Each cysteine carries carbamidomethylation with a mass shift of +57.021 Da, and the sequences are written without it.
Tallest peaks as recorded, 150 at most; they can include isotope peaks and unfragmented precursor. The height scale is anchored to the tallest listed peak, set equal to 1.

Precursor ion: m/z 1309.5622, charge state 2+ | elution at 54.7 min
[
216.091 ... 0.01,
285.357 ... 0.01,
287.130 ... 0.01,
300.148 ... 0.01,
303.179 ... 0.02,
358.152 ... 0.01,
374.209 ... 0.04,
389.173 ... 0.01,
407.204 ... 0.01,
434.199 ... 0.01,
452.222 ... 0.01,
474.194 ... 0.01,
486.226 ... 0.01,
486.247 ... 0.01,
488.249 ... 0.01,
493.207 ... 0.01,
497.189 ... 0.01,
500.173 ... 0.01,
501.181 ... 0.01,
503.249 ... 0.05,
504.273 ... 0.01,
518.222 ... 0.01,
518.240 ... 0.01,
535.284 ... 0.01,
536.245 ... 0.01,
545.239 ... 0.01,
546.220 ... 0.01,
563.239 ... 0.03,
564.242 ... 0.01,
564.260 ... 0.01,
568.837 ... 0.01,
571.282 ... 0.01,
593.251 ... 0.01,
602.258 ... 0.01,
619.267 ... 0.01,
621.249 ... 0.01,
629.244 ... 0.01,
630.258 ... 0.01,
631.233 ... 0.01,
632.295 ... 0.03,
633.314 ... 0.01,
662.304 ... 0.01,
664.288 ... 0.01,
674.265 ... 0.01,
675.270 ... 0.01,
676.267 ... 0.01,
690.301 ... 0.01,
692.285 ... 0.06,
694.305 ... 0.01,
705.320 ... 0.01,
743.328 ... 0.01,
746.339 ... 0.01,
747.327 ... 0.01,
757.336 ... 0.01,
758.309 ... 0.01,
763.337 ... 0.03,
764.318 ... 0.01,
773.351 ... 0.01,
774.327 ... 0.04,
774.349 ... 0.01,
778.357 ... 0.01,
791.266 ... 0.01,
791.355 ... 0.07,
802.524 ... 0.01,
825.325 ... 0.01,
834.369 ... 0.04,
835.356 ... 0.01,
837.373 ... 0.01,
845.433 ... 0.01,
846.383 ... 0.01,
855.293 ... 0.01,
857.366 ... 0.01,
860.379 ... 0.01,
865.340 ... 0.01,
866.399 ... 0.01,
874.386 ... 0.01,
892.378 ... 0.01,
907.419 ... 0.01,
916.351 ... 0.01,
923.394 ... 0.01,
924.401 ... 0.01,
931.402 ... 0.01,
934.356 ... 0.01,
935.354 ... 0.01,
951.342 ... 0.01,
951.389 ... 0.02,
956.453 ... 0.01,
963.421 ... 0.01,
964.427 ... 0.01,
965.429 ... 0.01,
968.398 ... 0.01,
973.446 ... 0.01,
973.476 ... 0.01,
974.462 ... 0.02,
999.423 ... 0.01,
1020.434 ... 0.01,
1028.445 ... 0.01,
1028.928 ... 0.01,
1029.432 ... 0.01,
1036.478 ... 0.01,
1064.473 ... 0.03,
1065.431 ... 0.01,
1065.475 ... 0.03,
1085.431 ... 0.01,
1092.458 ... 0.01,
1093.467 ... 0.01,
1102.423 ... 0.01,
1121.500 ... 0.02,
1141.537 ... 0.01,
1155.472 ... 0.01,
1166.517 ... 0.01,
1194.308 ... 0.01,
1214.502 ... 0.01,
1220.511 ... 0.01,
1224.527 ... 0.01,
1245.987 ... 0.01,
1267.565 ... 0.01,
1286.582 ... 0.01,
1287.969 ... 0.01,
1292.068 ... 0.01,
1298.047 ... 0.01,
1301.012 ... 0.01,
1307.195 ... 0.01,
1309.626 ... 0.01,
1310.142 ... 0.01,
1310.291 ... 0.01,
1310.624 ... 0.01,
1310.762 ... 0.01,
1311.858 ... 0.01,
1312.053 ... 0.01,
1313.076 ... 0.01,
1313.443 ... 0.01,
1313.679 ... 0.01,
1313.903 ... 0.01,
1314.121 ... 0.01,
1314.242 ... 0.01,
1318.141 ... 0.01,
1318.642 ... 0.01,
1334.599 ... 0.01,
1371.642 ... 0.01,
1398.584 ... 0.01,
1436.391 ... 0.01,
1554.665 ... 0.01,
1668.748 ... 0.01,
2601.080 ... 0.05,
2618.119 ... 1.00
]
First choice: ATNFEEVCLGYNQEEAMEEAQR
Est. probability: 0.99
Formula: C108H164N30O42S2 | Error: +1.4 ppm | Explained intensity: 30% | Order not fixed by the main ion series: A1-N3, Y11-N12, Q21-R22
Annotated peaks: y2 303.179; y3 374.209; y4 503.249; y5 632.295; y6 763.337; y7 834.369; y8 963.421; y9 1092.458; y10 1220.511; y13 1554.665; y17 2+ 1028.445; b3 287.130; b4 434.199; b5 563.239; b6 692.285; b7 791.355; b8 951.389; b9 1064.473; b10 1121.500; b12 1398.584; y4-NH3 486.226; y20-H2O 2+ 1214.502; b5-H2O 545.239; b5-NH3 546.220; b6-H2O 674.265; b7-H2O 773.351; b7-NH3 774.327; b8-NH3 934.356; a6 664.288; a8 923.394; a9 1036.478; b5 isotope 564.242; b6-H2O isotope 675.270; b7-H2O isotope 774.349; b8-NH3 isotope 935.354; y8 isotope 964.427; y8 2nd isotope 965.429; b9 isotope 1065.475; y9 isotope 1093.467

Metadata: The peptides come from proteins digested with trypsin.